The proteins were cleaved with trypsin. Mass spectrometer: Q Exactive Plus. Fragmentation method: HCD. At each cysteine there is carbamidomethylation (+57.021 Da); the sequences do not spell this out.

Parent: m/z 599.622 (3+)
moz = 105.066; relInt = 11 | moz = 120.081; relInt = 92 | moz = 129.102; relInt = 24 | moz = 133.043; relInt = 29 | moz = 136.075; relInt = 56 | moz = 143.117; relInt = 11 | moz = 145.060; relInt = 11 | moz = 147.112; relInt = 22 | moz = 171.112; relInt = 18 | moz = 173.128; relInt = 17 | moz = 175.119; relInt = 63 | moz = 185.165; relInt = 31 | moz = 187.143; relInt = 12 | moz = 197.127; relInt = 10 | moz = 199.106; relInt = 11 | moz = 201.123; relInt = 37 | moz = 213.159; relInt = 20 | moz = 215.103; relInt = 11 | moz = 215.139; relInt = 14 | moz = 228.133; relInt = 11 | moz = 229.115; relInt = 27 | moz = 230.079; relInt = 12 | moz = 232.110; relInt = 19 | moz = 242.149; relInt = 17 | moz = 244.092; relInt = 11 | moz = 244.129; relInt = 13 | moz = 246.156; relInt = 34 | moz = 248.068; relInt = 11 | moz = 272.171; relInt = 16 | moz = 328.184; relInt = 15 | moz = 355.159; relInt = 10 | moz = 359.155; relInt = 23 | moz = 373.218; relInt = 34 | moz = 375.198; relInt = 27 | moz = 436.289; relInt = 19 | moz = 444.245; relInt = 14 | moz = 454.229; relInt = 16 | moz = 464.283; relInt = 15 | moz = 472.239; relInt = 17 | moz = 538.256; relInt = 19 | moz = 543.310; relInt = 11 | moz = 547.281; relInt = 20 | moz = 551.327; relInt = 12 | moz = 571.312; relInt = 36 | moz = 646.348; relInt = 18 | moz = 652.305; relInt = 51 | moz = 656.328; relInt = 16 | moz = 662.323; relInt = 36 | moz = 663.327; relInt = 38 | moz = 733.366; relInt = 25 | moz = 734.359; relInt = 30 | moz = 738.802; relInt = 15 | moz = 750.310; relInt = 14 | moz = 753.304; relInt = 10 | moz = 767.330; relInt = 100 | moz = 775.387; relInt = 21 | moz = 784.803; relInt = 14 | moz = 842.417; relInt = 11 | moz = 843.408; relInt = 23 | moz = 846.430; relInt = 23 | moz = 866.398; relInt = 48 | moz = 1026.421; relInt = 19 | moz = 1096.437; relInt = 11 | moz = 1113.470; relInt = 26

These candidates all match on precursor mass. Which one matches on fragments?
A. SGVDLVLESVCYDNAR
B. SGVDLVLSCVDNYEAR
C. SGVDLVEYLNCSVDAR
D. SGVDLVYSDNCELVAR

B

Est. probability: 0.99
Assigned peaks: [(767.330, "y6"), (175.119, "y1"), (136.075, "imm(Y)"), (652.305, "y5"), (866.398, "y7"), (571.312, "b6"), (246.156, "y2"), (133.043, "imm(C(cam))"), (375.198, "y3"), (1113.470, "y9"), (359.155, "b4"), (1026.421, "y8"), (538.256, "y4"), (472.239, "b5"), (454.229, "b5-H2O"), (328.184, "int VDL"), (444.245, "a5"), (750.310, "y6-NH3"), (244.129, "b3"), (1096.437, "y9-NH3"), (543.310, "a6"), (145.060, "b2")]